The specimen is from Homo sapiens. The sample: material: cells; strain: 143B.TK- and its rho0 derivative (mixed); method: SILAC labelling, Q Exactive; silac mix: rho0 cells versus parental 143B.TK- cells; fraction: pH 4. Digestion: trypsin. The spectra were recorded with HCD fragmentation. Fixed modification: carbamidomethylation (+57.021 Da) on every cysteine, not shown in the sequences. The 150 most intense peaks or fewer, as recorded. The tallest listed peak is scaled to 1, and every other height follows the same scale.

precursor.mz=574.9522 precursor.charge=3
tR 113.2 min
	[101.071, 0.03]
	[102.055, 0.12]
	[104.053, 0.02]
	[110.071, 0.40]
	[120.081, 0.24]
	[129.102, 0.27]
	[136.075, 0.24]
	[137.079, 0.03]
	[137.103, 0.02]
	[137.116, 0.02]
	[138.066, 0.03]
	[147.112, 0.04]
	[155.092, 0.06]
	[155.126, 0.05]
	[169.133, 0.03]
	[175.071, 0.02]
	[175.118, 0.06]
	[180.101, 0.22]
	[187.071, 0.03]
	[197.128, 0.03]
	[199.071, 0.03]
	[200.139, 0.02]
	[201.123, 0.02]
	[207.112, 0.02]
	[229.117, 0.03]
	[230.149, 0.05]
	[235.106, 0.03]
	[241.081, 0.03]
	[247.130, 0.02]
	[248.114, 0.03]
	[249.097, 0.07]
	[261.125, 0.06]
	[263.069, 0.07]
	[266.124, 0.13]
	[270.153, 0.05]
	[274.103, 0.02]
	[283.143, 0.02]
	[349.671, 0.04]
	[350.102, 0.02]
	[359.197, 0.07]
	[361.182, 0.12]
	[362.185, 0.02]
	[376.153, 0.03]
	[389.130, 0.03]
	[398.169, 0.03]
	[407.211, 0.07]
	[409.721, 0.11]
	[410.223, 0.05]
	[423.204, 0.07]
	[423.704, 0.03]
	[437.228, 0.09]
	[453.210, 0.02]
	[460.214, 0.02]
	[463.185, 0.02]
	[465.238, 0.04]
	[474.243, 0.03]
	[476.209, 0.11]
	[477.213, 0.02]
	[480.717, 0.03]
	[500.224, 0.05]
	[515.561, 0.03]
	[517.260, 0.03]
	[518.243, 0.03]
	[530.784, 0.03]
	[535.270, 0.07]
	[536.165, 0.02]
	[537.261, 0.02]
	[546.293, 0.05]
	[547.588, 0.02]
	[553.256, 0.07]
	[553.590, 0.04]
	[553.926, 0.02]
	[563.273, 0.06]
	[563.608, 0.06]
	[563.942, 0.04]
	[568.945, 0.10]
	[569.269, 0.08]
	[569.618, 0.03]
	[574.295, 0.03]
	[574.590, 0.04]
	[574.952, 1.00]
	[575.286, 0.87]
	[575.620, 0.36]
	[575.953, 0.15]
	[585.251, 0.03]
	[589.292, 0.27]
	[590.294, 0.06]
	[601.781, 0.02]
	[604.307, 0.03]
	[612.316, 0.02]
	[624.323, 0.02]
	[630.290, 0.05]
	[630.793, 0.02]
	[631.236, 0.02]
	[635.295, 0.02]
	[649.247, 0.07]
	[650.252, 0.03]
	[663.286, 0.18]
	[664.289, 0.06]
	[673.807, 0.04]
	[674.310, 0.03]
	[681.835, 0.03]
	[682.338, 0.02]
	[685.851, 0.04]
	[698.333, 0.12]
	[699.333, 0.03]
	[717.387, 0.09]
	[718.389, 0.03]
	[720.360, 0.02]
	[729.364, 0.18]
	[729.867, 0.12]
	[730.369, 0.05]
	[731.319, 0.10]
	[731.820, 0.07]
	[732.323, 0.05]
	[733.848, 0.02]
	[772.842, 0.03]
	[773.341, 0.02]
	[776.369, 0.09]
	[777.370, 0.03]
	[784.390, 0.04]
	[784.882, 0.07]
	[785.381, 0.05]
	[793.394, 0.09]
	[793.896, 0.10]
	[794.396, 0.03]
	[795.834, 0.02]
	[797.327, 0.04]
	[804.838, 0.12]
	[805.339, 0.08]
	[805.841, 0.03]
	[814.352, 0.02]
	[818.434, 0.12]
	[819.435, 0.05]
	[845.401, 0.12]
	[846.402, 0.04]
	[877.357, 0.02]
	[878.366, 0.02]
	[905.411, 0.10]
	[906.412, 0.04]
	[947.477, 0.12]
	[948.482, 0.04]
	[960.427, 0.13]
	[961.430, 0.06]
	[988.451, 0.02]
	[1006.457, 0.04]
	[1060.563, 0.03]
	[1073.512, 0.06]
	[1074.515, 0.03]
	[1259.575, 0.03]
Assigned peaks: 175.118 (y(1)) | 361.182 (y(3)) | 476.209 (y(4)) | 589.292 (y(5)) | 717.387 (y(6)) | 359.197 (y(6)^2) | 818.434 (y(7)) | 409.721 (y(7)^2) | 947.477 (y(8)) | 474.243 (y(8)^2) | 1060.563 (y(9)) | 530.784 (y(9)^2) | 612.316 (y(10)^2) | 685.851 (y(11)^2) | 729.364 (y(12)^2) | 793.394 (y(13)^2) | 266.124 (b(2)) | 500.224 (b(4)) | 663.286 (b(5)) | 776.369 (b(6)) | 905.411 (b(7)) | 453.210 (b(7)^2) | 1006.457 (b(8)) | 624.323 (b(10)^2) | 681.835 (b(11)^2) | 465.238 (y(8)-H2O^2) | 720.360 (y(12)-H2O^2) | 784.390 (y(13)-H2O^2) | 784.882 (y(13)-NH3^2) | 248.114 (b(2)-H2O) | 249.097 (b(2)-NH3) | 988.451 (b(8)-H2O) | 635.295 (a(5)) | 568.945 (parent-H2O^3) | 574.952 (parent^3) | 187.071 (int GE) | 201.123 (int LD-CO) | 207.112 (int SF-CO) | 229.117 (int LD) | 230.149 (int TK) | 235.106 (int SF) | 398.169 (int SFY) | 101.071 (immonium Q) | 102.055 (immonium E) | 110.071 (immonium H) | 120.081 (immonium F) | 136.075 (immonium Y) | 137.079 (immonium Y 13C) | 362.185 (y(3) 13C) | 410.223 (y(7)^2 13C) | 477.213 (y(4) 13C) | 575.286 (parent^3 13C) | 575.620 (parent^3 13C2) | 575.953 (parent^3 13C3) | 590.294 (y(5) 13C) | 664.289 (b(5) 13C) | 682.338 (b(11)^2 13C) | 718.389 (y(6) 13C) | 729.867 (y(12)^2 13C) | 730.369 (y(12)^2 13C2) | 777.370 (b(6) 13C) | 785.381 (y(13)-NH3^2 13C) | 793.896 (y(13)^2 13C) | 794.396 (y(13)^2 13C2) | 819.435 (y(7) 13C) | 906.412 (b(7) 13C) | 948.482 (y(8) 13C)
Top hit: HQSFYIETKLDGER, 99%
Precursor error: -1.5 ppm
Bonds covered: 12 of 13
Source protein: DNA ligase 4 (LIG4, P49917)
Residues: 265-278
Neutral mass: 1721.835 Da
Residues whose order the peaks leave open: G12-E13